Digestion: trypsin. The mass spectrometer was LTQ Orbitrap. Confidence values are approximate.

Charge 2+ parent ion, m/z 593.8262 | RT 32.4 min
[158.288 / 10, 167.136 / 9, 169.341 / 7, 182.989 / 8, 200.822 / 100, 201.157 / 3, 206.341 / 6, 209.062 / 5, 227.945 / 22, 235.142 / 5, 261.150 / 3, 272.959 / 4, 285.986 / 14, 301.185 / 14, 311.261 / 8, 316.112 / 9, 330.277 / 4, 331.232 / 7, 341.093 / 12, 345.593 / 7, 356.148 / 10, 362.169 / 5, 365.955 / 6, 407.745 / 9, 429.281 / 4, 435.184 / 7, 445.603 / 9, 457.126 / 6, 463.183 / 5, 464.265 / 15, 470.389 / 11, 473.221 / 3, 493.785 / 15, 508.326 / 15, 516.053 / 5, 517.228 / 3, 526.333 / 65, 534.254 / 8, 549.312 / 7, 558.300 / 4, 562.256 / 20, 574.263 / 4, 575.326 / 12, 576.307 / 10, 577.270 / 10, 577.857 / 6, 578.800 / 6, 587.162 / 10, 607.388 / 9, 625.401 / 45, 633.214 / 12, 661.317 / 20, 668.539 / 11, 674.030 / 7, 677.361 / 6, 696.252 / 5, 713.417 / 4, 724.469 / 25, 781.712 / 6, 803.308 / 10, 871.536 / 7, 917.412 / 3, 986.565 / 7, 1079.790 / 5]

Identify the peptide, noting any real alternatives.
AQ[Deamidated]DFVVPKPGK
Assignment confidence: very strong, 99%

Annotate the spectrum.
y3 301.185; y4 429.281; y5 526.333; y6 625.401; y7 724.469; y8 871.536; y9 986.565; y9++ 493.785; b3 316.112; b4 463.183; b6 661.317; a4 435.184; int(DFV) 362.169

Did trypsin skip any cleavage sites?
Zero missed sites.

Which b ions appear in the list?
b3, b4 and b6.

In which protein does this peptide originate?
Isocitrate dehydrogenase [NADP] (100101164, Q1HQ47), residues 166 to 176 (not unique: other genes encoding it, 1).